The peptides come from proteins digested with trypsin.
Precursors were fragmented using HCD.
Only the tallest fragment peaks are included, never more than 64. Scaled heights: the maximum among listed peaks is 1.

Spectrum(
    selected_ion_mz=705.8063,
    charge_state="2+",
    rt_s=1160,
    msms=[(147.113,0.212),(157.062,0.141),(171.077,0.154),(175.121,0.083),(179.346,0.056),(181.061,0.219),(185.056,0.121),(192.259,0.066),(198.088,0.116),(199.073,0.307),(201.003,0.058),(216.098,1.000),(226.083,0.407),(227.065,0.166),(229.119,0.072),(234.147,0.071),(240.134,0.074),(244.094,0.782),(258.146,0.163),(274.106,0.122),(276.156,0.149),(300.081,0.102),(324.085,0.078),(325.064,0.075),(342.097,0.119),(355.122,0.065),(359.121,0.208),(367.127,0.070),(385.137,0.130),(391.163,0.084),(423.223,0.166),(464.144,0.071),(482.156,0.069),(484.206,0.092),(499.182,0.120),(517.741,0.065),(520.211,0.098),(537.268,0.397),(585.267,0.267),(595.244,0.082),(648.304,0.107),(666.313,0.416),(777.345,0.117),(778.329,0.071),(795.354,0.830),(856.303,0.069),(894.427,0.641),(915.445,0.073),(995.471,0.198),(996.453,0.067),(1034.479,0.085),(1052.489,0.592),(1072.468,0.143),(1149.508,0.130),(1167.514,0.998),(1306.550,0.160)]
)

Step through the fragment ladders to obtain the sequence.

In neutral form, the 2+ precursor at m/z 705.8063 has a mass of 1409.598 Da.

y series read C-terminus first; origin at water plus a proton (19.018):
y1 147.113: +128.095 = K
y2 276.156: +129.043 = E
y3 423.223: +147.067 = F
y4 537.268: +114.045 = N
y5 666.313: +129.045 = E
y6 795.354: +129.041 = E
y7 894.427: +99.073 = V
y8 995.471: +101.044 = T
y9 1052.489: +57.018 = G
y10 1167.514: +115.025 = D
Last y ion to MH+: 243.09 = a gap that may be D + Q, or E + N, or G + W (this step gives no order)

b series, read from the N-terminus, beginning at a proton (1.007):
b2 244.094: +243.087 = a gap that may be D + Q, or E + N, or G + W (this step gives no order)
b3 359.121: +115.027 = D

Reading, N- to C-terminus: (243.087 Da)DGTVEENFEK (unresolved stretches are given as masses).

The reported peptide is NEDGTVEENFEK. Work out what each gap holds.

The gap of 243.087 is NE, calculated 243.086.
Calculated mass 1409.595 Da; observed 1409.598 Da.

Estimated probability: 99%
Assigned peaks: 147.113 y1; 276.156 y2; 423.223 y3; 537.268 y4; 666.313 y5; 795.354 y6; 894.427 y7; 995.471 y8; 1052.489 y9; 1167.514 y10; 244.094 b2; 359.121 b3; 258.146 y2-18; 648.304 y5-18; 777.345 y6-18; 778.329 y6-17; 1034.479 y9-18; 517.741 y9-18^2+; 1149.508 y10-18; 226.083 b2-18; 227.065 b2-17; 342.097 b3-17; 499.182 b5-18; 216.098 a2; 229.119 int. VE; 274.106 int. DGT; 391.163 int. ENF